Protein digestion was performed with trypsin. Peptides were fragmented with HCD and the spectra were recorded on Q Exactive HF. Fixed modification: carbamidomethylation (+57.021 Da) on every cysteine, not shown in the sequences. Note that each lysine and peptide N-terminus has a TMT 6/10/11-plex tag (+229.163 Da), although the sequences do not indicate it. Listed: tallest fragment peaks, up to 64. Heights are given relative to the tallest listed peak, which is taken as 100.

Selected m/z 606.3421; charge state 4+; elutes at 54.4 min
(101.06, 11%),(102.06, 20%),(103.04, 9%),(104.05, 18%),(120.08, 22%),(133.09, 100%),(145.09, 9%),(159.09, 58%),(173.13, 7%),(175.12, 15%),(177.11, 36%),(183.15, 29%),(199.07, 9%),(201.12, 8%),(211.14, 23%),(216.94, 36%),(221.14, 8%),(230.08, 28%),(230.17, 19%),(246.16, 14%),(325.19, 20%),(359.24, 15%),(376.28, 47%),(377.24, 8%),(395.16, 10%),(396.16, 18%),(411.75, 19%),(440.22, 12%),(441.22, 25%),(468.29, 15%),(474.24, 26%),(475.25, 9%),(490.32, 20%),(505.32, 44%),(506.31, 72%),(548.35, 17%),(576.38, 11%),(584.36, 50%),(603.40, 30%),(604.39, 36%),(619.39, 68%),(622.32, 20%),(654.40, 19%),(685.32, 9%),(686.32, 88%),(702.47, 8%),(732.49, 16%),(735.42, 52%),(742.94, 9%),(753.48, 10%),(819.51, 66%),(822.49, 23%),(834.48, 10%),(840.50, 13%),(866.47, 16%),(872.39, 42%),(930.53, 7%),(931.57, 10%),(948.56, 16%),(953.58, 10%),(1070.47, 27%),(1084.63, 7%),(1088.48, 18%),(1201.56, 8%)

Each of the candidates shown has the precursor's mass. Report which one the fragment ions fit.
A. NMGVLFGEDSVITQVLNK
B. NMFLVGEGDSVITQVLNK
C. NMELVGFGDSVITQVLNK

Best fit: B
b and y ions matched in the spectrum: 6 for A, 9 for B and 6 for C.

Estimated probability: 99%
Ions assigned:
mz,ion
376.28,y1
490.32,y2
603.40,y3
702.47,y4
931.57,y6
475.25,b2
622.32,b3
735.42,b4
834.48,b5
102.06,Imm-E
104.05,Imm-M
120.08,Imm-F
230.17,intact tag
Looks chimeric with: DEPDWESLIFLAR (3+, m/z 607.32): y1 175.12, y2 246.16, y3 359.24, b2 474.24, y4 506.31, y5 619.39, b4 686.32, y7 819.51, b7 1088.48, b8 1201.56